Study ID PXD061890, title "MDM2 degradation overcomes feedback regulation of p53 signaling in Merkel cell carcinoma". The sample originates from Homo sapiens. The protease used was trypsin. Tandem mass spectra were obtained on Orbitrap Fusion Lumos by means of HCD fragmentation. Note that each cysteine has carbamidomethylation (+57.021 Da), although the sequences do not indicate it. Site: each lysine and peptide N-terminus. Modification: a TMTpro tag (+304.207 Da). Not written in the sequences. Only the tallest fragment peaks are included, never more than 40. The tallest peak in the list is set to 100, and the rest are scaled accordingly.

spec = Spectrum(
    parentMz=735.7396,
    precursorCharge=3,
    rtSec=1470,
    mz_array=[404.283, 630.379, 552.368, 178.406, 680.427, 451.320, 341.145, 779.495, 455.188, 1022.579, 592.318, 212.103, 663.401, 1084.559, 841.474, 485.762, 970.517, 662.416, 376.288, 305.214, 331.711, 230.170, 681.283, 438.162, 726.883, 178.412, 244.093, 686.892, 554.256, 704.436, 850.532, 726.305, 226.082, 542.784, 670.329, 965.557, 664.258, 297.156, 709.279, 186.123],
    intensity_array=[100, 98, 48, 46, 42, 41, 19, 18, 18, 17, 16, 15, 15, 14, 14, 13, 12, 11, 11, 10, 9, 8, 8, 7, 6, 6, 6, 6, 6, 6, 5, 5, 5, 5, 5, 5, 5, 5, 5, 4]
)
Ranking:
- VPEPNENVGDAVQTK: confident, 99%
Mods: only the fixed ones; Elemental formula: C83[13C]14H159N21[15N]4O32; Error: +1.6 ppm; Backbone bonds with an ion: 12 of 14
Peak identities:
212.10 → int(PN)
226.08 → int(NE-H2O)
244.09 → int(NE)
305.21 → whole tag
331.71 → y(3)-H2O++
341.15 → int(EPN)
376.29 → a(1)
404.28 → b(1)
451.32 → y(1)
455.19 → int(PNEN)
552.37 → y(2)
554.26 → int(PNENV)
630.38 → b(3)
662.42 → y(3)-H2O
663.40 → y(3)-NH3
680.43 → y(3)
681.28 → int(PEPNEN)
779.50 → y(4)
841.47 → b(5)
850.53 → y(5)
965.56 → y(6)
970.52 → b(6)
1022.58 → y(7)
1084.56 → b(7)